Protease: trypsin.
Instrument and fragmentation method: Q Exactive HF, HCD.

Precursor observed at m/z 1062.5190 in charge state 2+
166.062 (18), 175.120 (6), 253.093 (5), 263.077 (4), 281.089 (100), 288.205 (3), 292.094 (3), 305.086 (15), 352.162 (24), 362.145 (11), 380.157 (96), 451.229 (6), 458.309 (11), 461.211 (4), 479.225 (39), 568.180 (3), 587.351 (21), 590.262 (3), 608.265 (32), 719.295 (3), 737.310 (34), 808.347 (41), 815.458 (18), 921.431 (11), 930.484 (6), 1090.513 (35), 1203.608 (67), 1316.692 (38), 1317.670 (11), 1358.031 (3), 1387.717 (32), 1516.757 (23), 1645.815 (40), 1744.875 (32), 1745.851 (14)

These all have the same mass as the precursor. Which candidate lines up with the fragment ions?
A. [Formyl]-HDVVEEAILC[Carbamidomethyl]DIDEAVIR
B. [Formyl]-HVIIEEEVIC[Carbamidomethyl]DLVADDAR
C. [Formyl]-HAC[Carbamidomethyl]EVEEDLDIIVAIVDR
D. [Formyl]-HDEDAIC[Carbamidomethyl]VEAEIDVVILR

Option A: [Formyl]-HDVVEEAILC[Carbamidomethyl]DIDEAVIR. Matches (b and y ions) = 21 for A, 2 for B, 2 for C and 4 for D.

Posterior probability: 0.90
Ions assigned: 175.120 = y1, 288.205 = y2, 458.309 = y4, 587.351 = y5, 815.458 = y7, 930.484 = y8, 1090.513 = y9, 1203.608 = y10, 1316.692 = y11, 1387.717 = y12, 1516.757 = y13, 1645.815 = y14, 1744.875 = y15, 166.062 = b1, 281.089 = b2, 380.157 = b3, 479.225 = b4, 608.265 = b5, 737.310 = b6, 808.347 = b7, 921.431 = b8, 263.077 = b2-H2O, 362.145 = b3-H2O, 461.211 = b4-H2O, 590.262 = b5-H2O, 719.295 = b6-H2O, 253.093 = a2, 352.162 = a3, 451.229 = a4